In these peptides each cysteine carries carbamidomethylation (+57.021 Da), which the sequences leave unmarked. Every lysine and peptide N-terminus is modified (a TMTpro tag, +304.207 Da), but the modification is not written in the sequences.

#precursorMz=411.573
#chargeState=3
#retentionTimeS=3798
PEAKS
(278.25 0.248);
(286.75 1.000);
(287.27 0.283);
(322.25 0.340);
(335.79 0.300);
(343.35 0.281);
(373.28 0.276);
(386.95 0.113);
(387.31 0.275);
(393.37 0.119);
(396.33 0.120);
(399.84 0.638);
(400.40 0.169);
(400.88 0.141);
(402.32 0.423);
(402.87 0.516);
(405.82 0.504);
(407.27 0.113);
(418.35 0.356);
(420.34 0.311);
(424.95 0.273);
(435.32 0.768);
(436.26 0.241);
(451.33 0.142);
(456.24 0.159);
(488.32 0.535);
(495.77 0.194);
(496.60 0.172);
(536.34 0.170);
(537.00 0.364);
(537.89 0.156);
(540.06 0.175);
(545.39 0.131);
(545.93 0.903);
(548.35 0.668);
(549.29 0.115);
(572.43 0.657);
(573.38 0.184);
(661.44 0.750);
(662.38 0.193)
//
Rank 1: VGSHIPYR
Confidence: 90%
Modified residues: only the fixed ones | Theoretical neutral mass: 1231.6998 Da | Intensity explained: 24% | Cleavages seen: 2 of 7 | Protein: snRNA-activating protein complex subunit 4 (SNAPC4, Q5SXM2) | Residues the ladder does not order: V1-G2, S3-I5, P6-R8
Annotated peaks:
y3 +PYR	435.32
y6^2 +SHI	386.95
b5^2	399.84
y5^2 or b4^2	343.35
y4 or b3	548.35
precursor-H2O^3	405.82
y3+i	436.26

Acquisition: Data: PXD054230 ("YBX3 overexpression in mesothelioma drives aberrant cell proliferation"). Sample species: Homo sapiens. Digestion enzyme: trypsin. Instrument: Orbitrap Fusion Lumos (fragmentation by CID). MS2 resolution: low (0.5 m/z tolerance).